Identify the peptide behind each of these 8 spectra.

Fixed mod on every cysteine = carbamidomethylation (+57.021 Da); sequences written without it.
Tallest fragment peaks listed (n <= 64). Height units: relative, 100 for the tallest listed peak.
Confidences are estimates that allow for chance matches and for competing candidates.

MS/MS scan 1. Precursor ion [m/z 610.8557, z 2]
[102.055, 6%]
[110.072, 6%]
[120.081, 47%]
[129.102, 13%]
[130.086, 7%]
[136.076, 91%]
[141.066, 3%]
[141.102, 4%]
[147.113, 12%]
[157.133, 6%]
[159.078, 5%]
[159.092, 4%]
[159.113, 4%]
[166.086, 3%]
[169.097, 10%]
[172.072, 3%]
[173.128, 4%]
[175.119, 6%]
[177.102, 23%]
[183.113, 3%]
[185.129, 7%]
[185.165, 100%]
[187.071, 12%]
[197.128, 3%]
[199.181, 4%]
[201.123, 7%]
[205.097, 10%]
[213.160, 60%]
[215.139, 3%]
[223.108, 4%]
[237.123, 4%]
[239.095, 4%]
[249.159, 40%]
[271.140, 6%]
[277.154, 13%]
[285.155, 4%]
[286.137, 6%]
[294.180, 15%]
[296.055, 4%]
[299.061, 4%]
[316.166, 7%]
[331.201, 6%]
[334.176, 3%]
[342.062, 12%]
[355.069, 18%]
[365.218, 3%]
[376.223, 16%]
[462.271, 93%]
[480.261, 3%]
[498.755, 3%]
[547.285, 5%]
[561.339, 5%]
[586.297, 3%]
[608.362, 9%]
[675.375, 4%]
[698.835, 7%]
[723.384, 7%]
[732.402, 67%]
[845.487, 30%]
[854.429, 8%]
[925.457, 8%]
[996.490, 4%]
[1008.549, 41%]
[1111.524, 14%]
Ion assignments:
ion	m/z
y1 +K	147.113
y2 +F	294.180
y3 +A	365.218
y4 +P	462.271
y5 +V	561.339
y6 +N	675.375
y7 +G	732.402
y8 +I	845.487
y9 +Y	1008.549
b2 +VI	213.160
b3 +Y	376.223
y1-H2O	129.102
y1-NH3	130.086
y2-NH3	277.154
a2	185.165
internal-PA-CO	141.102
internal-PA	169.097
internal-GN	172.072
internal-VP	197.128
internal-GNV	271.140
internal-IGN	285.155
internal-PAF	316.166
internal-YIG	334.176
immonium F	120.081
immonium Y	136.076
Suggested sequence: VIYIGNVPAFK - firm, 99%
Mods: none; Elemental formula: C60H93N13O14; Source protein: Matrin 3-like 1.2 isoform X1 (matr3l1.2, A0AC58H6E7); Protein positions: 864-874

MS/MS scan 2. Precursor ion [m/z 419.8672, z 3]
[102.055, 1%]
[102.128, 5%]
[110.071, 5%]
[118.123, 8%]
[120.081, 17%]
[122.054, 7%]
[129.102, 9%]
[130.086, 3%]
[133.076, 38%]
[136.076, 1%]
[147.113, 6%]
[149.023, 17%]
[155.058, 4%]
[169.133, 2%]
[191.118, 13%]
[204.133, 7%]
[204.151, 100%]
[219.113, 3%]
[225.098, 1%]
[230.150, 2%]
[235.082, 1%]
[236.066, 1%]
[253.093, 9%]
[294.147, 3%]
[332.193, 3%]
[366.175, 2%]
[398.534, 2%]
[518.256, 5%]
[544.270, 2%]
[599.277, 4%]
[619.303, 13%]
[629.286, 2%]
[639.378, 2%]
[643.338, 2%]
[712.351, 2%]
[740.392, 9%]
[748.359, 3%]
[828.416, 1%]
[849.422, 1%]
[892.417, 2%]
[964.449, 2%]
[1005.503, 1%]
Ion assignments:
ion	m/z
y1 +K	147.113
y2 +M(ox)	294.147
y7	892.417
y8 +I	1005.503
b2 +DH	253.093
b3 +I	366.175
b7	849.422
b8 +D	964.449
y1-H2O	129.102
y1-NH3	130.086
y2-CH4SO	230.150
y7-CH4SO	828.416
b2-H2O	235.082
a2	225.098
parent-CH4SO³⁺	398.534
immonium E	102.055
immonium H	110.071
Suggested sequence: DHIPRETDM(ox)K - good, 90%
Mods: oxidation on M9; Elemental formula: C51H84N16O19S; Source protein: Nck-associated protein 1 (nckap1, B0S6R1); Protein positions: 944-953

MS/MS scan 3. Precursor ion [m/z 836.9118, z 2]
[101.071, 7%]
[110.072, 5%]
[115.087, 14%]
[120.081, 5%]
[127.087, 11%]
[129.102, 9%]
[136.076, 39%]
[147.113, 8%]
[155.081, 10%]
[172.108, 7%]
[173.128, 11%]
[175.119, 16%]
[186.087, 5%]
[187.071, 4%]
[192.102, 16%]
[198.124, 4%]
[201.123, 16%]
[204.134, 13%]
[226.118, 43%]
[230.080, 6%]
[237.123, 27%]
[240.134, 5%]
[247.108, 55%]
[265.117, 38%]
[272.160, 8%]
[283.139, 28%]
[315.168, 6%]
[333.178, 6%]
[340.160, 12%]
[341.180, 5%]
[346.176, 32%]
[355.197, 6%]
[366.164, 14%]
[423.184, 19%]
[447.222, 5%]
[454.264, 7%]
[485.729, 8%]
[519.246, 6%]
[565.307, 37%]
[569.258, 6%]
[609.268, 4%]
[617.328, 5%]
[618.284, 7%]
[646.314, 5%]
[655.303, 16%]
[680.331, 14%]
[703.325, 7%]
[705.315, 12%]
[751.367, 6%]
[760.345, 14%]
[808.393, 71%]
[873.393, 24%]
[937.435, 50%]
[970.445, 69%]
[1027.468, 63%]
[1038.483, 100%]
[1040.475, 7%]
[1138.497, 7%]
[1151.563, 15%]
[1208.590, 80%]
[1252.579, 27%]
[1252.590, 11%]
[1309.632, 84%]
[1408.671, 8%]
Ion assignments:
ion	m/z
y1 +R	175.119
y4 +YNL	565.307
y5 +D	680.331
y6 +A	751.367
y7 +G	808.393
y8 +E	937.435
y9 +T	1038.483
y10 +L	1151.563
y11 +G	1208.590
y12 +T	1309.632
b2 +YT	265.117
y12-H2O²⁺	646.314
b2-H2O	247.108
b3-H2O	346.176
b4-H2O	447.222
b6-H2O	617.328
a2	237.123
internal-TV-CO	173.128
internal-EG	187.071
internal-TV	201.123
internal-TGL	272.160
immonium Y	136.076
Suggested sequence: YTVTGLTEGADYNLR - firm, 99%
Mods: none; Elemental formula: C73H113N19O26; Source protein: Titin isoform X1 (ttn.1, A0AC58GHJ4); Protein positions: 9340-9354

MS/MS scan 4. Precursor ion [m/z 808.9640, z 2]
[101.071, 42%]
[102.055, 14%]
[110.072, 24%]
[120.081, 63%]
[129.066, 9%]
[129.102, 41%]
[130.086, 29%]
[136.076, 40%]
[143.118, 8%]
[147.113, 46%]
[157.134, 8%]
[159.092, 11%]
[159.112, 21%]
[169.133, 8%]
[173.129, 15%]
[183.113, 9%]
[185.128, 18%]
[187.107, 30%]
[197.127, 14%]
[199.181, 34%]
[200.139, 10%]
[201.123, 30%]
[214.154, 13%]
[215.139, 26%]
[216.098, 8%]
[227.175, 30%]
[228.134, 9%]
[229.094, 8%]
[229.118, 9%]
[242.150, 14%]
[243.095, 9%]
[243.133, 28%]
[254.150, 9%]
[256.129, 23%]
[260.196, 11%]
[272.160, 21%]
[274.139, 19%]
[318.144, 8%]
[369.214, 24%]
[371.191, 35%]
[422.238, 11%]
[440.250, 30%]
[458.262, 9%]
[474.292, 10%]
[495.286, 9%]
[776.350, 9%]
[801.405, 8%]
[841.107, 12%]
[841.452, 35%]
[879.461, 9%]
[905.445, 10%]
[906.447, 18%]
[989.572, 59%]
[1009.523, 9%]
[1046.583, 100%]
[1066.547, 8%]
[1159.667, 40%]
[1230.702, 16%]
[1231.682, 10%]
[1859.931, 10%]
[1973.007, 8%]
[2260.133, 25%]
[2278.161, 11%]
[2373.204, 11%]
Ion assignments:
ion	m/z
y1 +K	147.113
y4 +DLV	474.292
y9	989.572
y9²⁺	495.286
y10 +G	1046.583
y11 +L	1159.667
y12 +A	1230.702
b2 +SV	187.107
b3 +S	274.139
b5 +LA	458.262
y1-H2O	129.102
y1-NH3	130.086
b3-H2O	256.129
b4-H2O	369.214
b5-H2O	440.250
a2	159.112
internal-ALG	242.150
internal-SLA-H2O	254.150
internal-SLA	272.160
internal-PGY	318.144
immonium Y	136.076
Suggested sequence: SVSLALGPGYVVDLVK - firm, 99%
Mods: none; Elemental formula: C75H125N17O22; Source protein: Poly [ADP-ribose] polymerase 2 isoform X1 (parp2, A0AC58G8W9); Protein positions: 56-71

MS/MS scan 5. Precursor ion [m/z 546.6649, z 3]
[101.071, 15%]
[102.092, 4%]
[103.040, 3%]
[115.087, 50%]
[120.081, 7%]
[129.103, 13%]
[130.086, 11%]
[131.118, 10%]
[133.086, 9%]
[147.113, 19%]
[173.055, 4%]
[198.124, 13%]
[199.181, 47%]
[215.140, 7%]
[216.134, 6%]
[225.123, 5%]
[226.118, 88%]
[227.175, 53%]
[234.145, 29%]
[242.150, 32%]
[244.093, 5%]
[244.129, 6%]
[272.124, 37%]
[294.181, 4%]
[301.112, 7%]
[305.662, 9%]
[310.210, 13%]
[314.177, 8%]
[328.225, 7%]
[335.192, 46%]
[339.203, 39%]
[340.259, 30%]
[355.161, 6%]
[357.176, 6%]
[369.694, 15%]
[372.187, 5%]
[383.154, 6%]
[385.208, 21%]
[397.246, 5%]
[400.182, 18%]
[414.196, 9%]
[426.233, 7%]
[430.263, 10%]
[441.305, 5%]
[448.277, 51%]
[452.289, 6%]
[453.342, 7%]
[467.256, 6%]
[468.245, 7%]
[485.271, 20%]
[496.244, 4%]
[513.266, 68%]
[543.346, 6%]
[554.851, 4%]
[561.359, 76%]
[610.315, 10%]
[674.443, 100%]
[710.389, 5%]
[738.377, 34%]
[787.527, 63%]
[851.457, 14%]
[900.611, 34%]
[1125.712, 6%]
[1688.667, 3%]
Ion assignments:
ion	m/z
y1 +K	147.113
y2 +S	234.145
y3 +T	335.192
y4 +L	448.277
y5 +L	561.359
y6 +L	674.443
y7 +L	787.527
y8 +L	900.611
y10 +PQ	1125.712
b2 +IQ	242.150
b3 +D	357.176
b4 +G	414.196
b5 +V	513.266
b6 +P	610.315
b7 +Q	738.377
b8 +L	851.457
y1-H2O	129.103
y1-NH3	130.086
y2-H2O	216.134
y4-H2O	430.263
y5-H2O	543.346
y10-NH3²⁺	554.851
b2-NH3	225.123
b5-NH3	496.244
a5	485.271
internal-DG	173.055
internal-PQ-CO	198.124
internal-LL-CO	199.181
internal-LT	215.140
internal-PQ	226.118
internal-LL	227.175
internal-QD	244.093
internal-DGV	272.124
internal-QDG	301.112
internal-LLT-H2O	310.210
internal-LLT	328.225
internal-PQL	339.203
internal-LLL	340.259
internal-QDGV	400.182
internal-LLLT	441.305
internal-PQLL	452.289
internal-LLLL	453.342
immonium Q	101.071
Suggested sequence: IQDGVPQLLLLLTSK - firm, 99%
Mods: none; Elemental formula: C75H132N18O22; Source protein: Uncharacterized protein col6a3 isoform X1 (col6a3, A0AC58GGD6); Protein positions: 331-345

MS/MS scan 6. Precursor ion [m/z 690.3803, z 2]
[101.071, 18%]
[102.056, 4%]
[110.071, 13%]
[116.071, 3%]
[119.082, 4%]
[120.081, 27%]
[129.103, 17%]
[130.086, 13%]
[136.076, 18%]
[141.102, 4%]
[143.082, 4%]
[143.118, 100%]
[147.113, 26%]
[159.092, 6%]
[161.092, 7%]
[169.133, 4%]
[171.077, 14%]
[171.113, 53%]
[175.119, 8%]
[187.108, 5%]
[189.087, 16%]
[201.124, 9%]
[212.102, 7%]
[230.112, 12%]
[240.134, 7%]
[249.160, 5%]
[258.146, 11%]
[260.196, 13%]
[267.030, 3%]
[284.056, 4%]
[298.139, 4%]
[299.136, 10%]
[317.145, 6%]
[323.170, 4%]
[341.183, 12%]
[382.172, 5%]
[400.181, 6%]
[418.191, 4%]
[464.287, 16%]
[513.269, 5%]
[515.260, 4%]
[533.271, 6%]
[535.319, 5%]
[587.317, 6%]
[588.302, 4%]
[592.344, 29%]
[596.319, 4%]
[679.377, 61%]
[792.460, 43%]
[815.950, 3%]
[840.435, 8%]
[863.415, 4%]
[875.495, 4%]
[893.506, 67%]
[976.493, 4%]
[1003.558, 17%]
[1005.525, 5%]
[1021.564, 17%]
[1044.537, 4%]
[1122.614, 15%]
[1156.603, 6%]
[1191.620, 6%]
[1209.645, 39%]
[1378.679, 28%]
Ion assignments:
ion	m/z
y1 +K	147.113
y2 +L	260.196
y4 +GF	464.287
y5 +A	535.319
y6 +G	592.344
y7 +S	679.377
y8 +L	792.460
y9 +T	893.506
y10 +Q	1021.564
y11 +T	1122.614
y12 +S	1209.645
b2 +AV	171.113
b3 +S	258.146
b6 +TQT	588.302
y1-H2O	129.103
y1-NH3	130.086
y9-H2O	875.495
y10-H2O	1003.558
y12-H2O²⁺	596.319
b3-H2O	240.134
b4-H2O	341.183
a2	143.118
internal-ST-CO	161.092
internal-ST-H2O	171.077
internal-VS	187.108
internal-ST	189.087
internal-LS	201.124
internal-TQ-H2O	212.102
internal-TQ	230.112
internal-STQ-H2O	299.136
internal-STQ	317.145
internal-STQT	418.191
immonium Q	101.071
immonium F	120.081
Suggested sequence: AVSTQTLSGAGFLK - firm, 99%
Mods: none; Elemental formula: C61H102N16O20; Source protein: Sorting nexin-1 (snx1a, B3DKJ3); Protein positions: 413-426

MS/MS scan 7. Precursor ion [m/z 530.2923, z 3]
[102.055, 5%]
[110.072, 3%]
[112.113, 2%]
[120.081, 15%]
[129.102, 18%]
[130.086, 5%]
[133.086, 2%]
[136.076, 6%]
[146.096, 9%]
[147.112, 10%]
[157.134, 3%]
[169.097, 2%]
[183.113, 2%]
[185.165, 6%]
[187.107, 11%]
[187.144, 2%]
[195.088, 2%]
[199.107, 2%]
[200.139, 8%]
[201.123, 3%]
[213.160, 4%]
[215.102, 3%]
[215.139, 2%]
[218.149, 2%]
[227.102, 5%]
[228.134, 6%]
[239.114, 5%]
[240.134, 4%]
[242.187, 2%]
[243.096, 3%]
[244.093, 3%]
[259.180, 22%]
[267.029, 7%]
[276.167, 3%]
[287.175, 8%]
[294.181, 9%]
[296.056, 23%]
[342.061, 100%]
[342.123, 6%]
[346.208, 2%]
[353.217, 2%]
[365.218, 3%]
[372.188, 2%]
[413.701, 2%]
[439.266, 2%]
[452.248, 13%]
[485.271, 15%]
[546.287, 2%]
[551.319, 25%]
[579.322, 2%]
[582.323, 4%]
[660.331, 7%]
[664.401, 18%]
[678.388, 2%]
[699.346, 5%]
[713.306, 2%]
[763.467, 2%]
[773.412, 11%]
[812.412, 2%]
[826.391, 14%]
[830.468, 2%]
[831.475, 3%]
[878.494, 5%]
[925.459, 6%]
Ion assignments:
ion	m/z
y1 +K	147.112
y2 +F	294.181
y3 +A	365.218
y3²⁺	183.113
y4 +S	452.248
y5 +V	551.319
y6 +I	664.401
y7 +V	763.467
y8 +D	878.494
b2 +LK	242.187
b5 +GAD	485.271
b6 +P	582.323
b8 +ED	826.391
b8²⁺	413.701
b9 +V	925.459
y1-H2O	129.102
y1-NH3	130.086
y2-H2O	276.167
b4-NH3	353.217
internal-GAD	244.093
internal-KGAD	372.188
immonium E	102.055
immonium F	120.081
Suggested sequence: LKGADPEDVIVSAFK - firm, 99%
Mods: none; Elemental formula: C72H117N17O23

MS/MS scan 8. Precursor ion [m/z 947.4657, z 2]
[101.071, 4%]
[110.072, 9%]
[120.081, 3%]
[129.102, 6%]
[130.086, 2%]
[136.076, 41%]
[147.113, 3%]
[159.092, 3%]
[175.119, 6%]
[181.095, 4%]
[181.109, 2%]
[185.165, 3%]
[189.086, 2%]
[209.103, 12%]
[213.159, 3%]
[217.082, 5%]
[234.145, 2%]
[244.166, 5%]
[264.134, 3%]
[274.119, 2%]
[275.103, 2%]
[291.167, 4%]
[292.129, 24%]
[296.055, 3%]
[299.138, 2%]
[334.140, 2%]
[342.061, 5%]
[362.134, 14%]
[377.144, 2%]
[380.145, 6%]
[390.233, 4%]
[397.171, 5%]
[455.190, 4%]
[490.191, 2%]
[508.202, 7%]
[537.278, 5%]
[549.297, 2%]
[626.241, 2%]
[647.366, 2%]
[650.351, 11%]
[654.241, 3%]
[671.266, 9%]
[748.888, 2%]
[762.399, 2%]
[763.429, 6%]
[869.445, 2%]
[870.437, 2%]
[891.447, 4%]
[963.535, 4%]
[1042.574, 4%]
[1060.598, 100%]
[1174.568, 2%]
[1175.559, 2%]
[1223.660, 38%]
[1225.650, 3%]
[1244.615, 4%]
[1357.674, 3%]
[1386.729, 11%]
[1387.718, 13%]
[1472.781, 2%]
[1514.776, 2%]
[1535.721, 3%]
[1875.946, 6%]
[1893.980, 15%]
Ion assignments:
ion	m/z
y1 +R	175.119
y5	549.297
y6 +T	650.351
y7 +I	763.429
y9 +SL	963.535
y10 +P	1060.598
y11 +Y	1223.660
y12 +Y	1386.729
y13 +Q	1514.776
b2 +DT	217.082
b3 +Y	380.145
b4 +Q	508.202
b5 +Y	671.266
y10-H2O	1042.574
y13-H2O²⁺	748.888
b3-H2O	362.134
b4-H2O	490.191
b5-NH3	654.241
a2	189.086
internal-YQ-CO	264.134
internal-YQ	292.129
internal-YQY	455.190
immonium Q	101.071
immonium Y	136.076
Suggested sequence: DTYQYYPSLITSTSVR - firm, 99%
Mods: none; Elemental formula: C85H128N20O29; Source protein: Nidogen-2 isoform X1 (nid2a, A0A8M2BH70); Protein positions: 615-630

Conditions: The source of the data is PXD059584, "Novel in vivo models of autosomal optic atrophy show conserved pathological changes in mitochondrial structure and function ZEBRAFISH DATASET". Derived from Danio rerio. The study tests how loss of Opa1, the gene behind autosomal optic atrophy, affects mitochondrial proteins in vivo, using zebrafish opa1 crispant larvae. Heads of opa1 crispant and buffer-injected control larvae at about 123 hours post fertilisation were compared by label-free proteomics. 25 larval heads lysed in LYSE buffer with beads and sonication; iST kit (PreOmics) digestion; C18 nano-LC (Ultimate 3000 RSLCnano) on Q Exactive, HCD; MaxQuant label-free quantification. Enzymatic digestion was performed using trypsin. Instrument = Q Exactive. Fragment m/z values are singly charged equivalents where a charge could be assigned, and as recorded otherwise.